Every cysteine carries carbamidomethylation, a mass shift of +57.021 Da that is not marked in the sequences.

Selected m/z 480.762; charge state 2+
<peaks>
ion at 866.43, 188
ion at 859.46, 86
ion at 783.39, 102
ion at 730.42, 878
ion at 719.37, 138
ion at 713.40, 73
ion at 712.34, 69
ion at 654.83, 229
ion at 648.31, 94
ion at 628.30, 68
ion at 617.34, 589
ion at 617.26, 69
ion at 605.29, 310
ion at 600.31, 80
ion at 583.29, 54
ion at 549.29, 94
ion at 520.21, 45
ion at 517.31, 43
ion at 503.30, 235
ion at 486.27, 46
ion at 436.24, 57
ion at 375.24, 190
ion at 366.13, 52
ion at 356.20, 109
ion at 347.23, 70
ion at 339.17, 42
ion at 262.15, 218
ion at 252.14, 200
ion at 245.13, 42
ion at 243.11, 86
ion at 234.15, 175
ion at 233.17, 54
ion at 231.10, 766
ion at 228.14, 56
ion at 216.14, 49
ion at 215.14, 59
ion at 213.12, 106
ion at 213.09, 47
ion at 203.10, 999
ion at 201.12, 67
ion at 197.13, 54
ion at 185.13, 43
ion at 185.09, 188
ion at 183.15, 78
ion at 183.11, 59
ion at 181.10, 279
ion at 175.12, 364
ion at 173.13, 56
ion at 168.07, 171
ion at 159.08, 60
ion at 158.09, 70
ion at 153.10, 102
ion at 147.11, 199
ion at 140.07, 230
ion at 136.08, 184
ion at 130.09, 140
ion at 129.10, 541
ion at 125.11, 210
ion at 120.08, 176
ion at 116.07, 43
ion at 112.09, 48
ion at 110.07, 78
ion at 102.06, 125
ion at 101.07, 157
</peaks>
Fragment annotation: 175.12 (y1+) | 262.15 (y2+) | 375.24 (y3+) | 503.30 (y4+) | 617.34 (y5+) | 730.42 (y6+) | 859.46 (y7+) | 231.10 (b2+) | 158.09 (y1-NH3+) | 245.13 (y2-NH3+) | 486.27 (y4-NH3+) | 600.31 (y5-NH3+) | 713.40 (y6-NH3+) | 213.09 (b2-H2O+) | 203.10 (a2+) | 173.13 (internal LS-CO) | 183.11 (internal LS-H2O) | 201.12 (internal LS) | 228.14 (internal LN) | 243.11 (internal NQ) | 356.20 (internal LNQ) | 101.07 (immonium Q) | 102.06 (immonium E) | 112.09 (immonium R-NH3)
Best hit: TELNQLSR [99%]
Backbone bonds with an ion: 7 of 7
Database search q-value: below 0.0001
Protein match: Coatomer subunit beta' (SEC27, A0A1D8PPV5)
Observed mass: 959.509 Da

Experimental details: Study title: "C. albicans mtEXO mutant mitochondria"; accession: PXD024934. Sample from Candida albicans. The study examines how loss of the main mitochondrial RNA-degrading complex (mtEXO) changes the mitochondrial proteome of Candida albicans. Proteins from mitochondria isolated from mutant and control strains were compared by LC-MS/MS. Experimental condition: material: isolated mitochondria; extract: FASP trypsin digest. The digesting enzyme was trypsin. Acquisition details: instrument LTQ Orbitrap Elite, fragmentation HCD.